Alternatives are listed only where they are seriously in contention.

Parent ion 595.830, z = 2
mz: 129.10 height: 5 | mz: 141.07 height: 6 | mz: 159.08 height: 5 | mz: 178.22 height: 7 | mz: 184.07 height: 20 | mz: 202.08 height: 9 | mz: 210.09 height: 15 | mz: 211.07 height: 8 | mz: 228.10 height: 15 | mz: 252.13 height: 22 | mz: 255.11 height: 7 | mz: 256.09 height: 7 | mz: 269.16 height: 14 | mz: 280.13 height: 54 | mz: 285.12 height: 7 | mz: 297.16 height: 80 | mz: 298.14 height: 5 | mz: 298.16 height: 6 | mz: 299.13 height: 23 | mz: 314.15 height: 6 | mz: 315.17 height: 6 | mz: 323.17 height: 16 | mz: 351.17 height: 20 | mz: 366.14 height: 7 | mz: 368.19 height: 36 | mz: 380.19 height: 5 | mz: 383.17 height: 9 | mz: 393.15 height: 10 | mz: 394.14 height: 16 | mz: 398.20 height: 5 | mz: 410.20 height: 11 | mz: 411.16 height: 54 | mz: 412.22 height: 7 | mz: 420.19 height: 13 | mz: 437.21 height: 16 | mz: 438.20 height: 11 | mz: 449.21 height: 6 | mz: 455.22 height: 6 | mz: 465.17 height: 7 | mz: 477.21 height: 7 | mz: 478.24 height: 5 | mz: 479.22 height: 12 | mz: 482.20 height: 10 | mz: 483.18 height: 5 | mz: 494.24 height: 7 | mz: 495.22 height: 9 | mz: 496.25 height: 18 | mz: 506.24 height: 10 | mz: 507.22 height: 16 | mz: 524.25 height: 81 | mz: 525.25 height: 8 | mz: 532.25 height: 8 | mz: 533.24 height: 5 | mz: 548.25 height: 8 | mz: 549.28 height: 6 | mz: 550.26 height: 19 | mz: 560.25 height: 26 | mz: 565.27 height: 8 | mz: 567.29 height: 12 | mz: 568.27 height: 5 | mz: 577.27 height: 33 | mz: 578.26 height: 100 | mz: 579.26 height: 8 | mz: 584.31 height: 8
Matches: no confident match
Observed mass: 1189.645 Da

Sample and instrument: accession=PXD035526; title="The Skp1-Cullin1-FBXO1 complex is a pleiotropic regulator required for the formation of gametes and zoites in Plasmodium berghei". Sampled organism(s): Plasmodium berghei anka. Fragment masses are of low resolution, good to about 0.5 m/z.